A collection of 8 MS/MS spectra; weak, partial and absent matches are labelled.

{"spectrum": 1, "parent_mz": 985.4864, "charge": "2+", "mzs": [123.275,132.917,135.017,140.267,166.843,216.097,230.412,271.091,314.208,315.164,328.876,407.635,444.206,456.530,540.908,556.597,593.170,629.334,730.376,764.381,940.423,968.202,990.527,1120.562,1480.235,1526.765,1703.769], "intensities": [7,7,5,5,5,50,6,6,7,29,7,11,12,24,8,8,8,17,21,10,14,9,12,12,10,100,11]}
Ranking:
1. SQVEPYFEFITPSNVGR	0.90
Modified residues: none; Monoisotopic mass: 1968.9581 Da; Mass error: +0.1 ppm
Fragment annotation:
* 1526.765 = y(13)
* 216.097 = b(2)
* 315.164 = b(3)
* 730.376 = y(7)
* 629.334 = y(6)
* 990.527 = y(9)
* 444.206 = b(4)

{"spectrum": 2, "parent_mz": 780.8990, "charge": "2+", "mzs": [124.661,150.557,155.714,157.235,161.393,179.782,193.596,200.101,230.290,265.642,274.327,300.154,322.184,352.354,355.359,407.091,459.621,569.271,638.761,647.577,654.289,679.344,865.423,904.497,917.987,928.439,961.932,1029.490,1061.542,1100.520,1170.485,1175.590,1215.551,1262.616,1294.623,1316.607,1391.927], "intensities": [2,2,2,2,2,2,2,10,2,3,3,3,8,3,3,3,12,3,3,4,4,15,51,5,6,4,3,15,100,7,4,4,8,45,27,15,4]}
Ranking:
1. AQVSNPVWGGYVQR	0.90
Modified residues: none; Monoisotopic mass: 1559.7845 Da; Mass error: -0.7 ppm
Fragment annotation:
* 1061.542 = y(9)
* 865.423 = y(7)
* 1262.616 = y(11)
* 679.344 = y(6)
* 200.101 = b(2)
* 1175.590 = y(10)

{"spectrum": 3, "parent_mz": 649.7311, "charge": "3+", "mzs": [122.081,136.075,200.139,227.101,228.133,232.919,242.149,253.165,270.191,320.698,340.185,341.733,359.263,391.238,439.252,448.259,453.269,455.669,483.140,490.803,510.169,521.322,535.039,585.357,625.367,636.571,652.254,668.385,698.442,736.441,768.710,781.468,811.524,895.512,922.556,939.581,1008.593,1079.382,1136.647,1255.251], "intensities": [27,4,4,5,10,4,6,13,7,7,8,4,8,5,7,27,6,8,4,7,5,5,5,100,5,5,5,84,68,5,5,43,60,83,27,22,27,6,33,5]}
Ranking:
1. IRPPGFINLQILPELVK	0.99
Modified residues: none; Monoisotopic mass: 1946.1717 Da; Mass error: -0.1 ppm
Fragment annotation:
* 585.357 = y(5)
* 668.385 = b(6)
* 895.512 = b(8)
* 698.442 = y(6)
* 811.524 = y(7)
* 781.468 = b(7)
* 1136.647 = b(10)
* 922.556 = y(8)-17
* 448.259 = b(8)(2+)
* 1008.593 = b(9)
* 939.581 = y(8)
* 253.165 = b(2)-17
* 228.133 = IN internal
* 340.185 = LPE internal
* 359.263 = y(3)
* 439.252 = b(8)-18(2+)
* 270.191 = b(2)
* 453.269 = ILPE internal
* 242.149 = LQ internal
* 625.367 = b(11)(2+)
* 227.101 = PE internal
* 521.322 = b(5)
* 391.238 = b(7)(2+)
* 200.139 = IN-28 internal

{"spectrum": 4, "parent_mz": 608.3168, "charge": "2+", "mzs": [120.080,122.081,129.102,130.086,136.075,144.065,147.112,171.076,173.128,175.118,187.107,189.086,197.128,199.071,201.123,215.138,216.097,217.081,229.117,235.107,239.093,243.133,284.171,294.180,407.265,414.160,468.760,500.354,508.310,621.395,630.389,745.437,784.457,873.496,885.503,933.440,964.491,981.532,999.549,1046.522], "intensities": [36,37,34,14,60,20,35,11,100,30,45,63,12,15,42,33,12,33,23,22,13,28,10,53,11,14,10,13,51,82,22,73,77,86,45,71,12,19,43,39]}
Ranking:
1. DTNTYLTIFK	0.99
Modified residues: none; Monoisotopic mass: 1214.6183 Da; Mass error: +0.6 ppm
Fragment annotation:
* 621.395 = y(5)
* 784.457 = y(6)
* 189.086 = a(2)
* 136.075 = Imm-Y
* 294.180 = y(2)
* 508.310 = y(4)
* 885.503 = y(7)
* 999.549 = y(8)
* 120.080 = Imm-F
* 147.112 = y(1)
* 129.102 = y(1)-18
* 215.138 = LT internal
* 217.081 = b(2)
* 981.532 = y(8)-18
* 199.071 = b(2)-18
* 130.086 = y(1)-17
* 414.160 = b(4)-18
* 197.128 = LT-18 internal
* 216.097 = TN internal
* 407.265 = y(3)

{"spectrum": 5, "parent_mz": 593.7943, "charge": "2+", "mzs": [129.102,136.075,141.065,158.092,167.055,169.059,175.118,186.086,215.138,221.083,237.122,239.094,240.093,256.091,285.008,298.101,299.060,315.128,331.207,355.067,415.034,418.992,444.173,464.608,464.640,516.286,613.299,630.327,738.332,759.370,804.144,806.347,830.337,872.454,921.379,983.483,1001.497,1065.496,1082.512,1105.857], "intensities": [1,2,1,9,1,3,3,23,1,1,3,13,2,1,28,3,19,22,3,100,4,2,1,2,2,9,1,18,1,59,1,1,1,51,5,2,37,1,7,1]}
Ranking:
1. NAEIENGQGVR	0.99
Modified residues: none; Monoisotopic mass: 1185.5738 Da; Mass error: +0.2 ppm
Fragment annotation:
* 759.370 = y(7)
* 872.454 = y(8)
* 1001.497 = y(9)
* 186.086 = b(2)
* 315.128 = b(3)
* 630.327 = y(6)
* 516.286 = y(5)
* 158.092 = a(2)
* 169.059 = b(2)-17
* 175.118 = y(1)
* 298.101 = b(3)-17
* 331.207 = y(3)
* 983.483 = y(9)-18
* 613.299 = y(6)-17

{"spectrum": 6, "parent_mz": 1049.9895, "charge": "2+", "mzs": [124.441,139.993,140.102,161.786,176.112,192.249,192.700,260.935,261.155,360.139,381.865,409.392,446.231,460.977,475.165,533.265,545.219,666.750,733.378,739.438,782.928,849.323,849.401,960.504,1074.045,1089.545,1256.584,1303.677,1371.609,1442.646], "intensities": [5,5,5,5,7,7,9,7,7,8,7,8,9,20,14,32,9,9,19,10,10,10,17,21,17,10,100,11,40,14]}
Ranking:
1. TEEDSSFTLENLSLSANNK	0.99
Modified residues: none; Monoisotopic mass: 2097.9702 Da; Mass error: -2.8 ppm
Fragment annotation:
* 533.265 = y(5)
* 960.504 = y(9)
* 733.378 = y(7)
* 475.165 = b(4)
* 1303.677 = y(12)
* 1089.545 = y(10)
* 446.231 = y(4)
* 360.139 = b(3)
* 261.155 = y(2)

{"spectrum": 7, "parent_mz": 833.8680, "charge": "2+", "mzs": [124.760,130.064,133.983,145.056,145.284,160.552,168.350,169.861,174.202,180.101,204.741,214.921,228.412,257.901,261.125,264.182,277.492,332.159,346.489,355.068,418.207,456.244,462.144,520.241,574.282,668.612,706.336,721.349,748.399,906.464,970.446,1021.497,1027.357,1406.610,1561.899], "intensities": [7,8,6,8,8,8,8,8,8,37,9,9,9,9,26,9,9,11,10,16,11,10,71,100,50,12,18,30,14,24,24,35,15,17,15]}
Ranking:
1. IM(+15.99)ASDYFTTTPEM(+15.99)K	0.90
Modified residues: oxidation on M2 and oxidation on M13; Monoisotopic mass: 1665.7266 Da; Mass error: -3.1 ppm
Fragment annotation:
* 520.241 = y(4)
* 261.125 = b(2)
* 970.446 = y(8)
* 1406.610 = y(12)
* 332.159 = b(3)
* 456.244 = y(4)-64

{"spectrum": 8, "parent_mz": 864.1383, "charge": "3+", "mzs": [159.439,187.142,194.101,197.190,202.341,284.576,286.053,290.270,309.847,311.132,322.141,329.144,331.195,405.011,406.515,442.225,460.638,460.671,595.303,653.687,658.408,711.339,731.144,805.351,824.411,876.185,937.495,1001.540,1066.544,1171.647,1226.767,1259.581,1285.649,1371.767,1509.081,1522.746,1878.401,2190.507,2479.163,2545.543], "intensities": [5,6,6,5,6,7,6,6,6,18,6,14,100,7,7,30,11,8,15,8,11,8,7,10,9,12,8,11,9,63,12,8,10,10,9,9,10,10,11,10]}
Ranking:
1. TLGFQQATATSISLGIDDLLTIPSK	0.60
2. other	0.40
Fragment annotation:
* 331.195 = y(3)
* 1171.647 = y(11)
* 658.408 = y(6)
* 1001.540 = y(9)
* 1371.767 = y(13)
* 187.142 = a(2)

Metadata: The sample was prepared from Arabidopsis thaliana. Cleavage enzyme: trypsin. Source instrument: Q Exactive. Charge deconvolution was applied to those fragments whose charge was readable.